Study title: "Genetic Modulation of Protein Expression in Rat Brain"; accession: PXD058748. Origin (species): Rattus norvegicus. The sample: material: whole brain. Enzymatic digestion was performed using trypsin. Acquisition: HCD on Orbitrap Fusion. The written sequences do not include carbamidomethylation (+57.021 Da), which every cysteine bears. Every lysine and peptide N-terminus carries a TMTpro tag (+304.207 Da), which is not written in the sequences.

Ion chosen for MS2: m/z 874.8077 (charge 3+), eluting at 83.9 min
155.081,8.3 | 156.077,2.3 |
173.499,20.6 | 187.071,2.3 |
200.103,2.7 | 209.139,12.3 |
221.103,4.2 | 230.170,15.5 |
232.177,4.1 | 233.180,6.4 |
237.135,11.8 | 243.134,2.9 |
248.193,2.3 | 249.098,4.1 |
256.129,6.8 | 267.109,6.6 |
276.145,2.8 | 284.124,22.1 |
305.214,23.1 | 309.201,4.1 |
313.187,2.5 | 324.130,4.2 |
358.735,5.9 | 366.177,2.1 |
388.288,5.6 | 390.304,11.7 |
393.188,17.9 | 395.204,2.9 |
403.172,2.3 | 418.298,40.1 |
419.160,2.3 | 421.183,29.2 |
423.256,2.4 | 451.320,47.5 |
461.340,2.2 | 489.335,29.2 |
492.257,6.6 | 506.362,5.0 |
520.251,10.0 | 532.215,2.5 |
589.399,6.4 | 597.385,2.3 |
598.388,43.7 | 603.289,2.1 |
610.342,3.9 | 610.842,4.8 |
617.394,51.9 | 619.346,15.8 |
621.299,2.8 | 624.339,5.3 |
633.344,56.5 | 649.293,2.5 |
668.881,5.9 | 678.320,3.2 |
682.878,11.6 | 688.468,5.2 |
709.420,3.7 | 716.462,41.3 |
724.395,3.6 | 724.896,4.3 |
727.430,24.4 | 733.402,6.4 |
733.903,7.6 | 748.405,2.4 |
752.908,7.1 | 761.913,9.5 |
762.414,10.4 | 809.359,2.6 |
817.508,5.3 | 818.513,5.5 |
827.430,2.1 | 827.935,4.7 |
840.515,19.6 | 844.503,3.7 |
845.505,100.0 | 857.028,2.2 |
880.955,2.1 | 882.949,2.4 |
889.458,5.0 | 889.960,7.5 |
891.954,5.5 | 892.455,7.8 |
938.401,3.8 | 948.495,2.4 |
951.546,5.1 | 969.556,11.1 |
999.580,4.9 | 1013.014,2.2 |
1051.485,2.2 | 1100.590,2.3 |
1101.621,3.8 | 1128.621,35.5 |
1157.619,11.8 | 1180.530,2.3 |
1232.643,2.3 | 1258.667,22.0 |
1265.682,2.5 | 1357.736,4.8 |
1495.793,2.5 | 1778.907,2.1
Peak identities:
y1	451.320
y2	598.388
y3	727.430
y4	840.515
y5	969.556
y6	1100.590
y7	1157.619
y8	1258.667
y9	1357.736
y13++	889.458
b1	418.298
b2	489.335
b3	617.394
b4	716.462
b5	845.505
b7	999.580
b8	1128.621
b9	1265.682
b9++	633.344
b10++	682.878
b11++	733.402
b12++	761.913
b13++	827.430
b14++	891.954
b15++	948.495
b16++	1013.014
y3-H2O	709.420
y5-H2O	951.546
b9-H2O++	624.339
b11-H2O++	724.395
b12-H2O++	752.908
b14-H2O++	882.949
a1	390.304
a2	461.340
a3	589.399
a4	688.468
a5	817.508
internal-PG	155.081
internal-GE	187.071
internal-AQ	200.103
internal-HV-CO	209.139
internal-HV	237.135
internal-EL	243.134
internal-EH-H2O	249.098
internal-EH	267.109
internal-EPG	284.124
internal-GEH	324.130
internal-EHV	366.177
internal-HVTG	395.204
internal-TGME	419.160
internal-PGEH	421.183
internal-PGEHV	520.251
internal-PGEHVT	621.299
cleaved tag	305.214
b11-H2O++ isotope	724.896
b11++ isotope	733.903
b12++ isotope	762.414
a5 isotope	818.513
y13++ isotope	889.960
b14++ isotope	892.455
Best hit: LAQVEPGEHVTGMELEFK, probability 99%
Modifications: only the fixed ones
Molecular formula: C105[13C]14H190N24[15N]4O35S
Calculated monoisotopic mass: 2621.4020 Da
Precursor error: -0.3 ppm
Bonds covered: 16 of 17
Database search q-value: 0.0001
Observed mass: 2621.401 Da